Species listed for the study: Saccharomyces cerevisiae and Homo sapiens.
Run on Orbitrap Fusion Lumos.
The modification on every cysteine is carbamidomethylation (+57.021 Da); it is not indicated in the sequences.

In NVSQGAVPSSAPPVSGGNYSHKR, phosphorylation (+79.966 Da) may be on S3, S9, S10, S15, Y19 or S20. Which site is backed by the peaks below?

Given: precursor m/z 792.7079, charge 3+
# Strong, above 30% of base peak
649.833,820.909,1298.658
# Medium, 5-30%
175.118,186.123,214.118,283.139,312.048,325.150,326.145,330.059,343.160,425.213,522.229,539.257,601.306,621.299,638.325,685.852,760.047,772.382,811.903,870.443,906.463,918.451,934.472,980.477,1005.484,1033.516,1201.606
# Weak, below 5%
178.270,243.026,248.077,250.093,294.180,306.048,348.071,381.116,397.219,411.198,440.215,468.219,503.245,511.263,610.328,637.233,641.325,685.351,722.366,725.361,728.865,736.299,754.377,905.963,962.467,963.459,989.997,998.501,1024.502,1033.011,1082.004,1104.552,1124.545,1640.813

Judged by y16(2+) at 820.909, y17(2+) at 870.443 and y19(2+) at 934.472, the fit is to S3 and not to S9. Modification at S3 explains y16(2+) at 820.909, y17(2+) at 870.443 and y19(2+) at 934.472; modification at S10 does not. The modification must be on S3, not on S15, to fit y12(2+) at 649.833, y16(2+) at 820.909 and y12 at 1298.658. Site assignment: S3 (NVS[Phospho]QGAVPSSAPPVSGGNYSHKR).

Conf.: 99%
Assignments: 175.12 -> y1 | 186.12 -> a2 | 214.12 -> b2 | 283.14 -> b3-H3PO4 | 294.18 -> internal-PPV | 343.16 -> internal-PSSA | 381.12 -> b3 | 411.20 -> b4-H3PO4 | 440.22 -> internal-PSSAP | 468.22 -> b5-H3PO4 | 503.25 -> y9(2+) | 539.26 -> b6-H3PO4 | 601.31 -> y11(2+) | 637.23 -> b6 | 638.33 -> b7-H3PO4 | 641.33 -> y12-NH3(2+) | 649.83 -> y12(2+) | 685.35 -> y13(2+) | 685.85 -> y13(2+)+i | 728.87 -> y14(2+) | 736.30 -> b7 | 760.05 -> precursor-H3PO4(3+) | 772.38 -> y15(2+) | 811.90 -> y16-H2O(2+) | 820.91 -> y16(2+) | 870.44 -> y17(2+) | 905.96 -> y18(2+) | 906.46 -> y18(2+)+i | 918.45 -> y8 | 934.47 -> y19(2+) | 980.48 -> b11-H3PO4 | 990.00 -> y20-NH3(2+) | 998.50 -> y20(2+) | 1005.48 -> y9 | 1033.01 -> y21-H3PO4(2+) | 1033.52 -> y21-H3PO4(2+)+i | 1082.00 -> y21(2+) | 1104.55 -> y10 | 1201.61 -> y11 | 1298.66 -> y12 | 1640.81 -> y16